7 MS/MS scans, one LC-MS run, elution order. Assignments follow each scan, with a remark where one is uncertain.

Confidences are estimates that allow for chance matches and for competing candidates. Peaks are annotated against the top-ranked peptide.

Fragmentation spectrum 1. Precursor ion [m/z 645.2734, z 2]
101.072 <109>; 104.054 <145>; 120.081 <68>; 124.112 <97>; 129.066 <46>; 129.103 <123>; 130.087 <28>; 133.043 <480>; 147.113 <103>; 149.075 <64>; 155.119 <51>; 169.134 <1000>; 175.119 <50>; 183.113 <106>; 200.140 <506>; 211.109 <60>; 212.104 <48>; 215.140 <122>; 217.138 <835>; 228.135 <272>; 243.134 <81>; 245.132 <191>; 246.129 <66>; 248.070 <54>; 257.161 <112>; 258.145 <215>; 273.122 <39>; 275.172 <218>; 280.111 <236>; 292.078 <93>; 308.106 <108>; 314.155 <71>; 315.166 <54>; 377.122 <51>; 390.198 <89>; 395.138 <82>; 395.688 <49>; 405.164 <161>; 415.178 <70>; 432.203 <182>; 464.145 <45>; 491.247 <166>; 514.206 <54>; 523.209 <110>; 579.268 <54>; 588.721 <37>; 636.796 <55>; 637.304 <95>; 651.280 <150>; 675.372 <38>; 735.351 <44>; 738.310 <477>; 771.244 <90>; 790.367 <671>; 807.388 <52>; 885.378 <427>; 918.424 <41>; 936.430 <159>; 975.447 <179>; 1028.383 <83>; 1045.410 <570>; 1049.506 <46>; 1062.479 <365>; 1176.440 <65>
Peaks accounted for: 147.113 y1+, 275.172 y2+, 390.198 y3+, 491.247 y4+, 651.280 y5+, 738.310 y6+, 885.378 y7+, 1045.410 y8+, 523.209 y8++, 1176.440 y9+, 245.132 b2+, 405.164 b3+, 129.103 y1-H2O+, 130.087 y1-NH3+, 257.161 y2-H2O+, 258.145 y2-NH3+, 1028.383 y8-NH3+, 514.206 y8-H2O++, 217.138 a2+, 395.138 int C(+57.02)FS, 464.145 int SC(+57.02)TD, 101.072 imm. Q, 104.054 imm. M, 120.081 imm. F, 133.043 imm. C(cam)
Top hit: LMC(+57.02)FSC(+57.02)TDQK (confidence 99%)
Monoisotopic mass: 1288.5250 Da
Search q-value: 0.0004
Protein: Lymphocyte antigen 6E (Ly6e, Q64253)
Location: 27-36
Residues the ladder does not order: none

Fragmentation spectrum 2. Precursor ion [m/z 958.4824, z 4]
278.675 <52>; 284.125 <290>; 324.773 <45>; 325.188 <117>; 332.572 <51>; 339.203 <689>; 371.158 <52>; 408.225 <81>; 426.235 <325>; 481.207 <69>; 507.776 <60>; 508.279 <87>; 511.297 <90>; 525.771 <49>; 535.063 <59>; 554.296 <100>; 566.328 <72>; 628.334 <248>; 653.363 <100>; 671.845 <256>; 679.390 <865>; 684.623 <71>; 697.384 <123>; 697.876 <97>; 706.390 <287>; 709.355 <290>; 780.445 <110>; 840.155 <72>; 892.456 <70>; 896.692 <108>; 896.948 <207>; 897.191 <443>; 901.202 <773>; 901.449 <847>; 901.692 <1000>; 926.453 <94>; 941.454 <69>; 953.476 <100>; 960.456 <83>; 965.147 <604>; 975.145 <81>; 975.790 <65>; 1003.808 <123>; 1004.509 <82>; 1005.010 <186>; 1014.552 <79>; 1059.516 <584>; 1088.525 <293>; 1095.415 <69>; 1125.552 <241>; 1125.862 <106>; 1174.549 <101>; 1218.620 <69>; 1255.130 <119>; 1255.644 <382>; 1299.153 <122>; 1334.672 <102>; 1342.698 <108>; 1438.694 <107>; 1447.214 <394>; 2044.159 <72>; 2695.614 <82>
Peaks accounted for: 511.297 y5+, 679.390 y7+, 780.445 y8+, 1014.552 y10+, 507.776 y10++, 1255.644 y13+, 628.334 y13++, 1342.698 y14+, 671.845 y14++, 892.456 y18++, 1004.509 y20++, 1125.552 y22++, 1255.130 y25++, 1447.214 y29++, 965.147 y29+++, 1059.516 y32+++, 1088.525 y33+++, 325.188 b4+, 566.328 b6+, 653.363 b7+, 1438.694 y29-NH3++, 953.476 precursor-H2O++++, 284.125 int PAD, 339.203 int PIQ, 371.158 int SPAD, 426.235 int PIQS, 508.279 y10++ 13C, 1005.010 y20++ 13C
Top hit: GAVPIQSPADPEASGTTELSHEQALSPGSPHTPAPPAAR with an M+2 precursor (confidence 90%)
Monoisotopic mass: 3827.8715 Da
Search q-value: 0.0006
Protein: Serine beta-lactamase-like protein LACTB, mitochondrial (Lactb, Q9EP89)
Location: 62-100
Residues the ladder does not order: G1-P4, I5-Q6, P8-D10, P11-S14, G15-T17, E18-L19, S20-H21, E22-L25, P27-S29, P30-H31, P33-A34, P35-R39

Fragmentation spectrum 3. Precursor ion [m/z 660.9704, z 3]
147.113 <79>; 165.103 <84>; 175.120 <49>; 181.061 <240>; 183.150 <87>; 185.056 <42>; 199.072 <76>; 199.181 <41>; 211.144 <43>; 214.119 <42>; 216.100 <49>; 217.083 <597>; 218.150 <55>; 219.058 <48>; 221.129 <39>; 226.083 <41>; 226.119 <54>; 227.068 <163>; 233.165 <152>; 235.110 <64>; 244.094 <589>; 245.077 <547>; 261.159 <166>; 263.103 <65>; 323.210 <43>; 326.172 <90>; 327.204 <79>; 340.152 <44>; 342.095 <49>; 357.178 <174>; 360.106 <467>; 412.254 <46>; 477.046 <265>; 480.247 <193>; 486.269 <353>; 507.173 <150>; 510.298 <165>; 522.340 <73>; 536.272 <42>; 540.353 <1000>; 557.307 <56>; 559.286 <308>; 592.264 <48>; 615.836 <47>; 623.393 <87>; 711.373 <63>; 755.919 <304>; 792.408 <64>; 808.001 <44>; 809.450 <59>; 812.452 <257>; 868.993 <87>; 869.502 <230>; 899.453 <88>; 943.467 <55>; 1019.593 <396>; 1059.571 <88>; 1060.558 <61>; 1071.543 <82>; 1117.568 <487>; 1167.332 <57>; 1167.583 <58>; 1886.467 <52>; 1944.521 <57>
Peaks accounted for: 147.113 y1+, 218.150 y2+, 540.353 y5+, 792.408 y7+, 1117.568 y10+, 559.286 y10++, 615.836 y11++, 245.077 b2+, 360.106 b3+, 623.393 y6-H3PO4+, 809.450 y8-H3PO4+, 1019.593 y10-H3PO4+, 510.298 y10-H3PO4++, 227.068 b2-H2O+, 342.095 b3-H2O+, 217.083 a2+, 183.150 int LP-CO, 211.144 int LP, 233.165 int FL-CO, 235.110 int DF-CO, 261.159 int FL, 263.103 int DF, 323.210 int PPK, 326.172 int PLD, 507.173 int DEDF
Top hit: DEDEDFLPLDAT(+79.97)PPKAK (confidence 98%)
Monoisotopic mass: 1979.8765 Da
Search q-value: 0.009
Protein: DNA topoisomerase 2-alpha (Top2a, Q01320)
Location: 1339-1355
Residues the ladder does not order: D1-E2, E4-F6, P8-D10, A11-T12, P13-K15

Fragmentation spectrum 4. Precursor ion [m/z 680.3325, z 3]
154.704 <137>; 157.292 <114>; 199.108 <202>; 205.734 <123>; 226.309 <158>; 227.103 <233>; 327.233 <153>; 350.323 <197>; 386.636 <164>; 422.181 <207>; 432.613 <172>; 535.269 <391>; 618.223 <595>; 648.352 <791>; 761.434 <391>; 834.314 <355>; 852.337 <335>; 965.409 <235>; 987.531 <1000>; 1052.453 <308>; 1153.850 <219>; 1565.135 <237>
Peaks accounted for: 422.181 y3+, 535.269 y4+, 648.352 y5+, 761.434 y6+, 987.531 y8+, 618.223 b5+, 852.337 b7+, 965.409 b8+, 1052.453 b9+, 834.314 b7-H2O+, 199.108 int PE-CO, 227.103 int PE
Top hit: M(+15.99)LME(-18.01)DFSLSPEIILSC(+57.02)R (confidence 30%) or M(+15.99)LMED(-18.01)FSLSPEIILSC(+57.02)R (confidence 30%) or MLM(+15.99)E(-18.01)DFSLSPEIILSC(+57.02)R (confidence 20%)
Positional isomers that this scan does not fully resolve.

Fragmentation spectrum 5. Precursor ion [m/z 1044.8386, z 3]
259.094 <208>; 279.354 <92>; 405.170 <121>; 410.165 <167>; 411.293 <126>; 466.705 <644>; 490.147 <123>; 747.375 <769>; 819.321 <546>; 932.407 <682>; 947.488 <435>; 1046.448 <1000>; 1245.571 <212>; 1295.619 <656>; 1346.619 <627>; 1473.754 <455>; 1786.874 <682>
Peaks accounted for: 747.375 y7+, 947.488 y9+, 1473.754 y14+, 1786.874 y17+, 819.321 b8+, 932.407 b9+, 1245.571 b12+, 1346.619 b13+
Top hit: MGME(-18.01)AVM(+15.99)ALLEATPDTPAC(+57.02)VVSLSGNQSVR (confidence 15%) or M(+15.99)GME(-18.01)AVMALLEATPDTPAC(+57.02)VVSLSGNQSVR (confidence 15%) or MGM(+15.99)E(-18.01)AVMALLEATPDTPAC(+57.02)VVSLSGNQSVR (confidence 10%)
Positional isomers that this scan does not fully resolve.

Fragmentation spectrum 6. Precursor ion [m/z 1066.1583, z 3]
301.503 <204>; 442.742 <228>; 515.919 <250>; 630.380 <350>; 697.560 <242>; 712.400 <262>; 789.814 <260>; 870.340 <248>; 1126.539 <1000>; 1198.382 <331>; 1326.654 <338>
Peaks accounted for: 630.380 y5+, 1126.539 y9+
Top hit: YMNNITYYFDNVSSNEIYSMDQELLK with an M+2 precursor (confidence 55%)

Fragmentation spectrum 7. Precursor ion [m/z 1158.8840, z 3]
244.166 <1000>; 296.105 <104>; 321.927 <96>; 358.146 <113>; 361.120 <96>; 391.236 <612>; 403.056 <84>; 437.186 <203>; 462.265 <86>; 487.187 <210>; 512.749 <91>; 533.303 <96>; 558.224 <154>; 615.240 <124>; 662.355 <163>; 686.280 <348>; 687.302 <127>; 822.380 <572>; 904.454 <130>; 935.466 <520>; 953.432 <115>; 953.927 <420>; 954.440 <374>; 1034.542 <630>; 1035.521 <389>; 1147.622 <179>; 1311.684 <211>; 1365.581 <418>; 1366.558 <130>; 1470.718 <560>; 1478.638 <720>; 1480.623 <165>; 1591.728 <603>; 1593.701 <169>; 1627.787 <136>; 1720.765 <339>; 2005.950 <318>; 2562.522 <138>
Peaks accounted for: 244.166 y2+, 391.236 y3+, 462.265 y4+, 533.303 y5+, 662.355 y6+, 822.380 y7+, 935.466 y8+, 1034.542 y9+, 1147.622 y10+, 1470.718 y12+, 358.146 b3+, 487.187 b4+, 558.224 b5+, 615.240 b6+, 686.280 b7+, 1365.581 b12+, 1478.638 b13+, 1591.728 b14+, 1720.765 b15+, 953.432 b17++, 361.120 int C(+57.02)EA, 437.186 int C(+57.02)YL
Top hit: C(+39.99)TLEAGAMTFHYIIEQGVC(+57.02)YLVLC(+57.02)EAAFPK (confidence 70%)

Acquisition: organism=Mus musculus. Ten commonly used mouse syngeneic tumor models were characterised by proteomics, alongside genomics and transcriptomics, to compare them with human tumors for immuno-oncology model selection. Cells grown in vitro and tumors grown in immunocompetent strain-matched mice were split into membrane-enriched and soluble fractions. These runs are membrane fractions, one per model. Sample conditions: strain: EL4; tumor type: T cell lymphoma; extract: membrane-enriched fraction. Protease for the digest: trypsin. These are HCD spectra acquired on Q Exactive.